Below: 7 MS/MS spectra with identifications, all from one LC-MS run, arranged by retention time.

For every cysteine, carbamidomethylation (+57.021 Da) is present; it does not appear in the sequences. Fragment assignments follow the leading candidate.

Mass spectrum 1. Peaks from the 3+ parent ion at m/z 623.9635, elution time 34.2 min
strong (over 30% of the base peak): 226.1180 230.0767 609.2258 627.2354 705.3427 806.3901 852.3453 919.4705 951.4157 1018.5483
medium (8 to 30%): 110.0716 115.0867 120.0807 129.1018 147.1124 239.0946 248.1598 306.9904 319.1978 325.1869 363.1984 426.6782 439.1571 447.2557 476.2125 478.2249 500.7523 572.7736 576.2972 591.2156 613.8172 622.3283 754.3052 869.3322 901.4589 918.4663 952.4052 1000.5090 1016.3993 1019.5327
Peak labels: 147.1124 is y1 +K, 248.1598 is y2 +T, 319.1978 is y3 +A, 447.2557 is y4 +Q, 576.2972 is y5 +Q(+0.98), 705.3427 is y6 +E, 806.3901 is y7 +T, 919.4705 is y8 +L, 1018.5483 is y9 +V, 622.3283 is y11++ +PQ, 439.1571 is b4, 627.2354 is b6 +ST, 852.3453 is b8 +PQ, 426.6782 is b8++, 951.4157 is b9 +V, 476.2125 is b9++, 129.1018 is y1-H2O, 901.4589 is y8-H2O, 613.8172 is y11-NH3++, 609.2258 is b6-H2O, 226.1180 is internal PQ, 325.1869 is internal PQV, 110.0716 is imm. H
Putative IDs:
#1 HGEDSTPQVLTEQ(+0.98)QATK, probable, 95%
Precursor mass error: -3.5 ppm; Precursor neutral mass: 1868.869 Da; Residues whose order the peaks leave open: H1-D4, S5-T6, P7-Q8

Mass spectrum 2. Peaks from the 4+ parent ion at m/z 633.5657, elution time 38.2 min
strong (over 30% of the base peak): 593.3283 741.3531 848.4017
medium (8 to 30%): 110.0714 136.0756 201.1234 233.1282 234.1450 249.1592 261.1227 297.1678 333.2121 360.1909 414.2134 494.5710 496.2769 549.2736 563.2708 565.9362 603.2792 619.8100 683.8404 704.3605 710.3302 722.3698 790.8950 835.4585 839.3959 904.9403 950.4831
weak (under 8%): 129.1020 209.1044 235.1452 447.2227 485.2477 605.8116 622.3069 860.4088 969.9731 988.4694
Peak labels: 234.1450 is y2 +SK, 333.2121 is y3 +V, 496.2769 is y4 +Y, 593.3283 is y5 +P, 297.1678 is y5++, 722.3698 is y6 +E, 835.4585 is y7 +I, 950.4831 is y8 +D, 414.2134 is b3 +LYH, 485.2477 is b4 +A, 622.3069 is b5 +H, 860.4088 is b7 +TH, 988.4694 is b8 +Q, 563.2708 is b9++ +H, 619.8100 is b10++ +L, 683.8404 is b11++ +Q, 741.3531 is b12++ +D, 494.5710 is b12+++, 790.8950 is b13++ +V, 848.4017 is b14++ +D, 565.9362 is b14+++, 904.9403 is b15++ +I, 129.1020 is y1-H2O, 704.3605 is y6-H2O, 839.3959 is b14-H2O++, 249.1592 is a2, 209.1044 is internal HA, 233.1282 is internal PY-CO, 261.1227 is internal PY, 360.1909 is internal PYV, 447.2227 is internal PYVS, 110.0714 is imm. H, 136.0756 is imm. Y
Putative IDs:
#1 LYHAHTHQHLQDVDIEPYVSK selected as M+1, probable, 90%
Precursor neutral mass: 2530.234 Da (M+1 peak); Residues whose order the peaks leave open: L1-H3, T6-H7, S20-K21

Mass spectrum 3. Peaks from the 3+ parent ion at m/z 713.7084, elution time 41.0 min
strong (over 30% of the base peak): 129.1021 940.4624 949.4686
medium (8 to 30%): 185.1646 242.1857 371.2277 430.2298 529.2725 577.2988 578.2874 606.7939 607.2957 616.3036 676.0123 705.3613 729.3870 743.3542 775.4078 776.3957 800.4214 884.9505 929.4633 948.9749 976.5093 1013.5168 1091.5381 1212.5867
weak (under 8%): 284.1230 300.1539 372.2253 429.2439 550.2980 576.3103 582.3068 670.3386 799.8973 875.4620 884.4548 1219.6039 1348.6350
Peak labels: 372.2253 is y3 +PQK, 429.2439 is y4 +G, 576.3103 is y5 +F, 705.3613 is y6 +Q(+0.98), 776.3957 is y7 +A, 875.4620 is y8 +V, 976.5093 is y9 +T, 1091.5381 is y10 +D, 1219.6039 is y11 +Q, 1348.6350 is y12 +E, 743.3542 is y13++ +H, 799.8973 is y14++ +I, 884.9505 is y16++ +GL, 949.4686 is y17++ +E, 1013.5168 is y18++ +K, 676.0123 is y18+++, 242.1857 is b2 +LK, 371.2277 is b3 +E, 582.3068 is b10++, 884.4548 is b16++, 129.1021 is y1-H2O, 940.4624 is y17-H2O++, 300.1539 is internal EGL
Putative IDs:
#1 LKEGLIHEQDTVAQ(+0.98)FGPQK, probable, 95%
Precursor mass error: +1.2 ppm; Precursor neutral mass: 2138.103 Da; Residues whose order the peaks leave open: G4-L5, P17-K19

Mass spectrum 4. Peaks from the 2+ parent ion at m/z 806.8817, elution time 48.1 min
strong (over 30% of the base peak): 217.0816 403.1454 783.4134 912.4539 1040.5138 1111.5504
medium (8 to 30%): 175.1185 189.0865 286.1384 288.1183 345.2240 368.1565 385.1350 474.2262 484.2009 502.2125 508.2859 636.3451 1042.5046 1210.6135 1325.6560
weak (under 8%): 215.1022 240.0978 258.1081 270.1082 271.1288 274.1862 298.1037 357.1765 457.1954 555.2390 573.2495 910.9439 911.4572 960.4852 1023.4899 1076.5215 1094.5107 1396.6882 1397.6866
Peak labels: 175.1185 is y1 +R, 274.1862 is y2 +V, 345.2240 is y3 +A, 508.2859 is y4 +Y, 636.3451 is y5 +Q, 783.4134 is y6 +F, 912.4539 is y7 +Q(+0.98), 1040.5138 is y8 +Q, 1111.5504 is y9 +A, 1210.6135 is y10 +V, 1325.6560 is y11 +D, 1396.6882 is y12 +A, 217.0816 is b2 +SE, 288.1183 is b3 +A, 403.1454 is b4 +D, 502.2125 is b5 +V, 573.2495 is b6 +A, 1023.4899 is y8-NH3, 270.1082 is b3-H2O, 385.1350 is b4-H2O, 484.2009 is b5-H2O, 555.2390 is b6-H2O, 189.0865 is a2, 215.1022 is internal DV, 258.1081 is internal QQ(+0.98), 286.1384 is internal ADV, 357.1765 is internal ADVA, 1397.6866 is y12 iso1
Putative IDs:
#1 SEADVAQQ(+0.98)FQYAVR, secure, 98%
Precursor mass error: -2.5 ppm; Precursor neutral mass: 1611.749 Da; Residues whose order the peaks leave open: S1-E2

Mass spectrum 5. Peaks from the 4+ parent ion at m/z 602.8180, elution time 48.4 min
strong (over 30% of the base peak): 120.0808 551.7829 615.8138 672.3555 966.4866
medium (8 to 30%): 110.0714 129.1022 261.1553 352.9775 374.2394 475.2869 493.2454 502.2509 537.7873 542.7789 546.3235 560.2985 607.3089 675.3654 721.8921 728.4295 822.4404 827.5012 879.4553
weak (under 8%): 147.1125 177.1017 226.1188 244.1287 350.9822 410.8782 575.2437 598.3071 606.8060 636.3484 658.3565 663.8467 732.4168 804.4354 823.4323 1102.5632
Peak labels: 147.1125 is y1 +K, 261.1553 is y2 +N, 374.2394 is y3 +I, 475.2869 is y4 +T, 546.3235 is y5 +A, 675.3654 is y6 +E, 822.4404 is y7 +F, 879.4553 is y8 +G, 966.4866 is y9 +S, 502.2509 is b9++, 1102.5632 is b10 +V, 551.7829 is b10++, 615.8138 is b11++ +Q, 410.8782 is b11+++, 672.3555 is b12++ +L, 721.8921 is b13++ +V, 129.1022 is y1-H2O, 244.1287 is y2-NH3, 493.2454 is b9-H2O++, 542.7789 is b10-H2O++, 606.8060 is b11-H2O++, 663.8467 is b12-NH3++, 110.0714 is imm. H, 120.0808 is imm. F, 607.3089 is b11-H2O++ iso1
Putative IDs:
#1 KHLAEHADTVQLVSGFEATINK, secure, 99%
Precursor mass error: -2.8 ppm; Precursor neutral mass: 2407.243 Da; Residues whose order the peaks leave open: K1-T9

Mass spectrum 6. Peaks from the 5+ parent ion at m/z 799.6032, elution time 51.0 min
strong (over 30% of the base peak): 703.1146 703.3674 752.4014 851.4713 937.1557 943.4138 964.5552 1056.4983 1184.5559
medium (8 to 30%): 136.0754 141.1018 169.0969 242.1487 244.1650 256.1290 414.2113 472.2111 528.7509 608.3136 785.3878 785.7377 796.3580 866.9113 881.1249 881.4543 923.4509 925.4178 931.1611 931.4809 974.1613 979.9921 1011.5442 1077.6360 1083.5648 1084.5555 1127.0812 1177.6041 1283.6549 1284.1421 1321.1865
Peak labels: 244.1650 is y2 +PK, 752.4014 is y7, 851.4713 is y8 +V, 964.5552 is y9 +L, 1077.6360 is y10 +L, 1011.5442 is y18++, 1083.5648 is y20++ +GS, 1127.0812 is y21++ +S, 1177.6041 is y22++ +T, 1321.1865 is y25++ +SSL, 881.1249 is y25+++, 937.1557 is y27+++ +PA, 414.2113 is b3 +LYH, 943.4138 is b8, 472.2111 is b8++, 1056.4983 is b9 +L, 528.7509 is b9++, 1184.5559 is b10 +Q, 796.3580 is b7-H2O, 141.1018 is internal PA-CO, 169.0969 is internal PA, 242.1487 is internal LQ, 256.1290 is internal PAS, 136.0754 is imm. Y, 881.4543 is y25+++ iso1
Putative IDs:
#1 LYHPDSTELQPASSLTSGSPERAEAQYLLVSNGHLPK selected as M+1, probable, 90%
Precursor neutral mass: 3992.980 Da (M+1 peak); Residues whose order the peaks leave open: L1-H3, P4-E8, P11-A12, S13-L15, G18-S19, P20-Y27, S31-L35, P36-K37

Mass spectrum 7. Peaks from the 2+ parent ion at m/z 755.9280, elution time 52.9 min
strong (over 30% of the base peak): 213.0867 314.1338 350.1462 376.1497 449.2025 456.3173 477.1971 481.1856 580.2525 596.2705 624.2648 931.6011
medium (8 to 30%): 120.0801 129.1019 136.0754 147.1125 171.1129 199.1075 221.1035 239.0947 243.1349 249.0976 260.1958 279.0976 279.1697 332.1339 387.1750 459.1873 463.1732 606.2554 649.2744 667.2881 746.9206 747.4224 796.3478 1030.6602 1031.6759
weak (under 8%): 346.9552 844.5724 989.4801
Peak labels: 147.1125 is y1 +K, 260.1958 is y2 +L, 456.3173 is y4 +PV, 844.5724 is y7 +FLK, 931.6011 is y8 +S, 1030.6602 is y9 +V, 249.0976 is b2 +(-17.03)-QH, 350.1462 is b3 +T, 481.1856 is b4 +M, 580.2525 is b5 +V, 667.2881 is b6 +S, 129.1019 is y1-H2O, 332.1339 is b3-H2O, 463.1732 is b4-H2O, 649.2744 is b6-H2O, 796.3478 is b7-H2O, 221.1035 is a2, 746.9206 is parent-H2O++, 747.4224 is parent-NH3++, 120.0801 is imm. F
Putative IDs:
#1 (-17.03)-QHTMVSFLKPVLK, secure, 99%
Precursor mass error: +2.4 ppm; Precursor neutral mass: 1509.841 Da; Residues whose order the peaks leave open: Q1-H2, F7-K9, P10-V11

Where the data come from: Species of origin: Homo sapiens. The proteins underwent trypsin digestion. Ions fragmented via HCD.